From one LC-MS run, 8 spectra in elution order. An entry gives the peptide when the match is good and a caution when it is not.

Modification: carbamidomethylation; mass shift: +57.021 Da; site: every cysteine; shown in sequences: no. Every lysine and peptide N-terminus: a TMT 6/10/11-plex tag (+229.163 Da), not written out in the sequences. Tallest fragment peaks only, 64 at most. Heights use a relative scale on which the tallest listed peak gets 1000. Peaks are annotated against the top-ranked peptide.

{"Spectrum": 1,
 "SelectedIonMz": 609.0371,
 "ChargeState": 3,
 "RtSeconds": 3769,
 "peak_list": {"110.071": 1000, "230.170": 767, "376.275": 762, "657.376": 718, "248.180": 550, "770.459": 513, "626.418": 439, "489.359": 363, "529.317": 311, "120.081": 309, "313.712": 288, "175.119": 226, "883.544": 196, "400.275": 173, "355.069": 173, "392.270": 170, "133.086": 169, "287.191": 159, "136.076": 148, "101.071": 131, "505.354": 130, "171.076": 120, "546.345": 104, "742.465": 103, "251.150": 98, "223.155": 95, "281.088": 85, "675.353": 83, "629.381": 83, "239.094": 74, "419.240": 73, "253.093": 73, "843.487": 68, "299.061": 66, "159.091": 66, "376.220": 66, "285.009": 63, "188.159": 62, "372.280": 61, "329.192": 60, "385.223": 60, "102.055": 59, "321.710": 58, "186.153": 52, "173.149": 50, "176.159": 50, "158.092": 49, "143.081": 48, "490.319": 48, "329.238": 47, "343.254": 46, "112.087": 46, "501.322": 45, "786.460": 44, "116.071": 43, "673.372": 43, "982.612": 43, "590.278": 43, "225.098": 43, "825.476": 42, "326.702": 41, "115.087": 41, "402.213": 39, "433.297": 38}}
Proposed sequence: unknown

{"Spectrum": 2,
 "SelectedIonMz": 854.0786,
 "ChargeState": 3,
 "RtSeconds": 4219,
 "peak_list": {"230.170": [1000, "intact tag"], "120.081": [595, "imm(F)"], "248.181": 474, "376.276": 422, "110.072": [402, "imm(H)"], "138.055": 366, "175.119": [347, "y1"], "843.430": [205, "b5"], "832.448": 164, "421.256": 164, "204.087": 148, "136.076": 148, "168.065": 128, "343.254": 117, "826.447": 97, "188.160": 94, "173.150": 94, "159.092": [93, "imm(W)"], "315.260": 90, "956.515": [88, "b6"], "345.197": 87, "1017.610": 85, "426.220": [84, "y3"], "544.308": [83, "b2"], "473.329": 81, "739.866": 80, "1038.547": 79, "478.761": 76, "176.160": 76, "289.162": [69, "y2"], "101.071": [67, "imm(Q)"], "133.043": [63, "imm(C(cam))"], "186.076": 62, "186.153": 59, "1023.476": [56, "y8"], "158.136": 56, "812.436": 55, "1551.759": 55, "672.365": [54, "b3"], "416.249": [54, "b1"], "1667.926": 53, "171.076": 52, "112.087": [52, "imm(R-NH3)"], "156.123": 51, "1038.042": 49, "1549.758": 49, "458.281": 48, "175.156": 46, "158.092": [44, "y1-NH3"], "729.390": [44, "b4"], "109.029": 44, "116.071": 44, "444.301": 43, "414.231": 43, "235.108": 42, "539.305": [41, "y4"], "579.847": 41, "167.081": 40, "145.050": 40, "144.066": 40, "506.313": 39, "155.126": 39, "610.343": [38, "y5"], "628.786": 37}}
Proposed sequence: WQQGNIFSCSVM[Oxidation]HEALHNR at M+1 [highly likely, 95%]
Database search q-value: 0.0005

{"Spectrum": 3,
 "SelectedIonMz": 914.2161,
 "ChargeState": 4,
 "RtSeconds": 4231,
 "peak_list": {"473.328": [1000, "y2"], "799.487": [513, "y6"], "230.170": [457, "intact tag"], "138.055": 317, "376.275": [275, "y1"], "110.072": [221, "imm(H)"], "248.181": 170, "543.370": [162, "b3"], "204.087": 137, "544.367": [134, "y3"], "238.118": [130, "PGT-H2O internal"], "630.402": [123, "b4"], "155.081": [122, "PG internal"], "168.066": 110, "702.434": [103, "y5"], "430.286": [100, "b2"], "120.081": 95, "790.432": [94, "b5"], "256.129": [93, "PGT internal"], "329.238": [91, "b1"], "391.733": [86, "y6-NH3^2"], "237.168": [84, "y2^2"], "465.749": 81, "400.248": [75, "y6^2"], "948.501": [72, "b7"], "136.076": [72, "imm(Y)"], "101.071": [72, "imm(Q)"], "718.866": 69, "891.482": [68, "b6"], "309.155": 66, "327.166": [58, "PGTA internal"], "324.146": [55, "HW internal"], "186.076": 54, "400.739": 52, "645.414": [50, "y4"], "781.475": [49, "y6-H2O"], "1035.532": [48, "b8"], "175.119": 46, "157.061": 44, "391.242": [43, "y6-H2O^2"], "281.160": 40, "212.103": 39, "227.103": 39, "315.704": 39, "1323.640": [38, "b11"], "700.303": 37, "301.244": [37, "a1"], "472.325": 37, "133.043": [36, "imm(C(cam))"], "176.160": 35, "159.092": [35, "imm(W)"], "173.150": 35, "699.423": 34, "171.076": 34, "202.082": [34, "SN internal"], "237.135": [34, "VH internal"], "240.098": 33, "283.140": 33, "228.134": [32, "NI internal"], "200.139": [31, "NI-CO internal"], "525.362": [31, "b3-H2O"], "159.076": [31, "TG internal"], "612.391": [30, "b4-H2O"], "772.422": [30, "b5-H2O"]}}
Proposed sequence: VTISCTGSSSNIGAGYDVHWYQQLPGTAPK at M+1 [highly likely, 90%]
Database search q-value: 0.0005

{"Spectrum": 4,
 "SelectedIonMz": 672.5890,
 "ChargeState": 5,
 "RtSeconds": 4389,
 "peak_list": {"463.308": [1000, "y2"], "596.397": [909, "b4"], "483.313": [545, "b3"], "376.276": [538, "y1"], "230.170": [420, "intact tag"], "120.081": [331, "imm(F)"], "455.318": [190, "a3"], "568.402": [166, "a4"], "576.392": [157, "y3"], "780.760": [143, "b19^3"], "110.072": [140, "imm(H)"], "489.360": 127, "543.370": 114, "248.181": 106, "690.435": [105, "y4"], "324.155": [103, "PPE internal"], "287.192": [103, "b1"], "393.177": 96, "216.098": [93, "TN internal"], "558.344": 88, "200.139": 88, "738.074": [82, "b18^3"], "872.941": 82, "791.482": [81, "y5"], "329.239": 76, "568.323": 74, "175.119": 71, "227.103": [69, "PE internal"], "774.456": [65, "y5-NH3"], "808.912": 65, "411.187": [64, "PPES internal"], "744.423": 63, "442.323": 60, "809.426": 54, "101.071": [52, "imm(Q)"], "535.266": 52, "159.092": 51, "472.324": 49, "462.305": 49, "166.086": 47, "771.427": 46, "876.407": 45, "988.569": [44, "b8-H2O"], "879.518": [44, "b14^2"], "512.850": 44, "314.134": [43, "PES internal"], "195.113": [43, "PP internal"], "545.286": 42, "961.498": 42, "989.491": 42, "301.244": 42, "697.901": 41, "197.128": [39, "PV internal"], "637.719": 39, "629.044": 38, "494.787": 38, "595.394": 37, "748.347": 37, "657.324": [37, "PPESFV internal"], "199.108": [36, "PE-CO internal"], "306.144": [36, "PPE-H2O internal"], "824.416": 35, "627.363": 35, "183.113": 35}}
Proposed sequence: GPVLPPESFVVLHRPNQDQILTNLSK at M+2 [highly likely, 90%]
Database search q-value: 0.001

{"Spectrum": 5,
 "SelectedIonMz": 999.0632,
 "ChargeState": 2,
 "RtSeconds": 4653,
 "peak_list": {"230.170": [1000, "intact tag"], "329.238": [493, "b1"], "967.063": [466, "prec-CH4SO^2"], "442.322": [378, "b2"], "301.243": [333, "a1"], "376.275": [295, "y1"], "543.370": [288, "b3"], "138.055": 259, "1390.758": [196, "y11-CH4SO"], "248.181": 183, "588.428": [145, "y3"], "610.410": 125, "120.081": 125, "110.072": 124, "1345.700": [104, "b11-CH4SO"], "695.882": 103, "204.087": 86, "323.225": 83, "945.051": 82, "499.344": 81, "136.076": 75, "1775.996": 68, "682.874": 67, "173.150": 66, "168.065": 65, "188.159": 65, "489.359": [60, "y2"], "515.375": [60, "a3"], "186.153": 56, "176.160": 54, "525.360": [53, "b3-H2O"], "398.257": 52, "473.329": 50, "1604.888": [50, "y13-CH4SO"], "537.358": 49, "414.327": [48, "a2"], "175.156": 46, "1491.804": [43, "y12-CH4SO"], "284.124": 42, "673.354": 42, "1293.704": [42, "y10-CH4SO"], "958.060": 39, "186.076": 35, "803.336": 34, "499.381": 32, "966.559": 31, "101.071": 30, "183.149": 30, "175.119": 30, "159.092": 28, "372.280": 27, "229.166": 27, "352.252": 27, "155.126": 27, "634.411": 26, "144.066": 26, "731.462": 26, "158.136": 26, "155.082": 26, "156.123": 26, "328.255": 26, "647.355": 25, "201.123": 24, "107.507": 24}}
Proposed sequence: VLTPPM[Oxidation]GTVMDVLK plus a sodium ion in place of a proton (+21.982 Da), site not determined [less likely, 20%]; VLTPPMGTVM[Oxidation]DVLK with a sodium ion in place of a proton (+21.982 Da) (unlocalised) [less likely, 15%]

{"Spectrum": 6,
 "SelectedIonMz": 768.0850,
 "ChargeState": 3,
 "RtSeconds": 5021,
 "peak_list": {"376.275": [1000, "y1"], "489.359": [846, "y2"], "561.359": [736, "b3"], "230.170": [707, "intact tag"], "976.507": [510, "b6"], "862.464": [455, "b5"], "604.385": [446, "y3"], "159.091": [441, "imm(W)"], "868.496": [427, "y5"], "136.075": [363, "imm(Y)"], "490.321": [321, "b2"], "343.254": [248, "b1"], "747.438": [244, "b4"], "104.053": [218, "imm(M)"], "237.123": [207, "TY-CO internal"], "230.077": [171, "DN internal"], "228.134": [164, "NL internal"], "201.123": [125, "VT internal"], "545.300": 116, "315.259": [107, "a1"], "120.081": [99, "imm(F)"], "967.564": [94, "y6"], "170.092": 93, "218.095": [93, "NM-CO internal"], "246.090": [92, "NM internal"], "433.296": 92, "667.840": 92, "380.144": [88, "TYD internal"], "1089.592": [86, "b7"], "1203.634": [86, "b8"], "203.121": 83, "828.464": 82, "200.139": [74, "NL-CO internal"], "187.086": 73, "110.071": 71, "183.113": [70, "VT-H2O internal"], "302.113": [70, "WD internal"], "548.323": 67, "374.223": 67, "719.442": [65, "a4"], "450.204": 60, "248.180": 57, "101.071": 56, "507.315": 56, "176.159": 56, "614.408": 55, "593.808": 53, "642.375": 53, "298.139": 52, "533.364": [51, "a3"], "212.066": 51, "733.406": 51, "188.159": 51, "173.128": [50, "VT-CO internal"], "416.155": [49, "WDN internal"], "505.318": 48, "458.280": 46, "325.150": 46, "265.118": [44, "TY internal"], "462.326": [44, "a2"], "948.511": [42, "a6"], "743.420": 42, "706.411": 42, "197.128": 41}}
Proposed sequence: LFAWDNLNMVTYDIK at M+1 [almost certain, 99%]
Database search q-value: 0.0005

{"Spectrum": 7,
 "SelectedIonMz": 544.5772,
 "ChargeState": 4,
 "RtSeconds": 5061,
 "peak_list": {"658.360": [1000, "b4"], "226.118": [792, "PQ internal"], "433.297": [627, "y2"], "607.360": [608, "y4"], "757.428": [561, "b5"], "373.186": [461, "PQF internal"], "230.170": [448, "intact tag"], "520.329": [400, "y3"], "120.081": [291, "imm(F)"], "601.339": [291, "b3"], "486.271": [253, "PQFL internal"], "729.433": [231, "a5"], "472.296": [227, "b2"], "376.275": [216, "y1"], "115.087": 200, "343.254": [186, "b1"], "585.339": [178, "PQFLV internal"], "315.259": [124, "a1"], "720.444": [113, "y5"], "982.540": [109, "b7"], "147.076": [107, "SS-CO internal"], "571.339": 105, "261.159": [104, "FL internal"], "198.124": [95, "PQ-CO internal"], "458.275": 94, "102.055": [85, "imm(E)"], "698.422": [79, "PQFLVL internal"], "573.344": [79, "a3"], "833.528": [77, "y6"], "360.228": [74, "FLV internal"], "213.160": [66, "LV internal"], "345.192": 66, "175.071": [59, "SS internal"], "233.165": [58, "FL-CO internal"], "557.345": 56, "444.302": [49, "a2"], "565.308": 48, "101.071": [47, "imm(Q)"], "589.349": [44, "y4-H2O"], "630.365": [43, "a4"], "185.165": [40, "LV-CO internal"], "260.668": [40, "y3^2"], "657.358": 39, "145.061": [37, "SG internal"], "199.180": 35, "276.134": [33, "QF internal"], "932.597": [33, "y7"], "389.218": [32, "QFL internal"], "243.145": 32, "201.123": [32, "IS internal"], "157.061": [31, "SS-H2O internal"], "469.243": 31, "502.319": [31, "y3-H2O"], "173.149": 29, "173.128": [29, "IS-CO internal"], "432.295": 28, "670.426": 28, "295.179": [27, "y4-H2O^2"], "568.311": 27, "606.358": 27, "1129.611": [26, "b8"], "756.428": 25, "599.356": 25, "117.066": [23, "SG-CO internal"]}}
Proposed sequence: IEEGVPQFLVLISSGK at M+1 [almost certain, 99%]
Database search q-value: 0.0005

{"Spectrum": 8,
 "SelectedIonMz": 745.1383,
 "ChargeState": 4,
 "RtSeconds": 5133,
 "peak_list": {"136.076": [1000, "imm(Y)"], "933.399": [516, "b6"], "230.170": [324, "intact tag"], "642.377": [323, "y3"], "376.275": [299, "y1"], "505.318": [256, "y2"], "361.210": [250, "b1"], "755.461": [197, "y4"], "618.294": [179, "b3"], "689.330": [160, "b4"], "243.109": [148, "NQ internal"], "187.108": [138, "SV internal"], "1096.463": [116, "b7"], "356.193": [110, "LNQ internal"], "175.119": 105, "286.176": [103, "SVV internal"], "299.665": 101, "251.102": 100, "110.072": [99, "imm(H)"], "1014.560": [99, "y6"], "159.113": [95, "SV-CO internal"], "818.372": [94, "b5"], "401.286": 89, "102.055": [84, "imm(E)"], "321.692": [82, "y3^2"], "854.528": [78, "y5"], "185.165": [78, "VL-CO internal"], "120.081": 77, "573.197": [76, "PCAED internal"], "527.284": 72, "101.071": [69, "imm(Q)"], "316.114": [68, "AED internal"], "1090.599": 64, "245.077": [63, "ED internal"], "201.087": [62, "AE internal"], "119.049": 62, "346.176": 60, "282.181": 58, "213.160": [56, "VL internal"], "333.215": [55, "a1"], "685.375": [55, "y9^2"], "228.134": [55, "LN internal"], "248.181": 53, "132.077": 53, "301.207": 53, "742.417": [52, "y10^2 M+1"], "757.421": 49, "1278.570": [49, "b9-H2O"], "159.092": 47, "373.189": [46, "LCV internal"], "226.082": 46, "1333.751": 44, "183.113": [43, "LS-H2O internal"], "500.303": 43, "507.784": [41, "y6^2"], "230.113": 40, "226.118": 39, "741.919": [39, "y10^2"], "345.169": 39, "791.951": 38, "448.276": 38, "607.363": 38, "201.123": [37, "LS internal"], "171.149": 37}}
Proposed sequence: MPCAEDYLSVVLNQLCVLHEK at M+1 [more likely than not, 75%]; MPCAEDYLSVVLN[Deamidated]QLCVLHEK [less likely, 5%]

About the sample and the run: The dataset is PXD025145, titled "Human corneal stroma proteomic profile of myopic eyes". Species of origin: Homo sapiens. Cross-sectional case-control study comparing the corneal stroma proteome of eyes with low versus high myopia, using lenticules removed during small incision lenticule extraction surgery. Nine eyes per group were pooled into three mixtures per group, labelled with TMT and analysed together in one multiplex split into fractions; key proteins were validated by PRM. Experimental condition: run type: fraction series; material: corneal stroma tissue (surgical lenticule); clinical group: myopia; tmt channels: low myopia (3 pools) and high myopia (3 pools); fraction: fraction 14. Digestion: trypsin. Fragmentation was carried out by HCD, with Q Exactive as the instrument.